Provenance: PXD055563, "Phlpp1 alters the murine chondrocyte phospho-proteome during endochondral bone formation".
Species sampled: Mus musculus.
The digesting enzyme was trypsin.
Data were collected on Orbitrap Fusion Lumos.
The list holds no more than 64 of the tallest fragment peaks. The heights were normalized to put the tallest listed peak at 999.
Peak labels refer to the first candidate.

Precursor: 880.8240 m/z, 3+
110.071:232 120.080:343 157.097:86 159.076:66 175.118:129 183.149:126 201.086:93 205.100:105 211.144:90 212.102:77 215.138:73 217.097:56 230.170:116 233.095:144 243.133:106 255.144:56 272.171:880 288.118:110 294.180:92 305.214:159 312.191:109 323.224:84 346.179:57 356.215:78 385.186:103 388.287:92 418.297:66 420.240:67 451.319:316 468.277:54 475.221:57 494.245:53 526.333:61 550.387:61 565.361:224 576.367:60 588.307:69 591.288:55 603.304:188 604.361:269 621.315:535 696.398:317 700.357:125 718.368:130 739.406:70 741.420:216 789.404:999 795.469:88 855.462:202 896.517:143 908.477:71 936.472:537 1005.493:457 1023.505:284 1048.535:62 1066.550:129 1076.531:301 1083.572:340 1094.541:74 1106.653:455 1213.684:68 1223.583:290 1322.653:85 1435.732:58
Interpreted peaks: 120.080 imm(F), 159.076 internal SA, 183.149 internal PI-28, 201.086 internal AE, 211.144 internal PI, 215.138 internal IT, 288.118 internal SAE, 294.180 internal PIT-18, 305.214 intact tag, 312.191 internal PIT, 420.240 b1, 451.319 y1, 565.361 y2, 603.304 b4-18, 621.315 b4, 696.398 y3, 700.357 b5-18, 718.368 b5, 789.404 b6, 795.469 y4, 896.517 y5, 908.477 a7, 936.472 b7, 1005.493 b8-18, 1023.505 b8, 1066.550 a9, 1076.531 b9-18, 1094.541 b9, 1106.653 y7, 1223.583 b10, 1322.653 b11, 1435.732 b12
Candidates, best first:
1. (+304.21)-DGGSPAFSAEVLVPITVMNK(+304.21)	0.99
Modified residues: a TMTpro tag on the N-terminus and a TMTpro tag on K20
Calculated mass: 2639.4490 Da
Taxon: Mus musculus
Residues the ladder does not order: G2-S4, P14-I15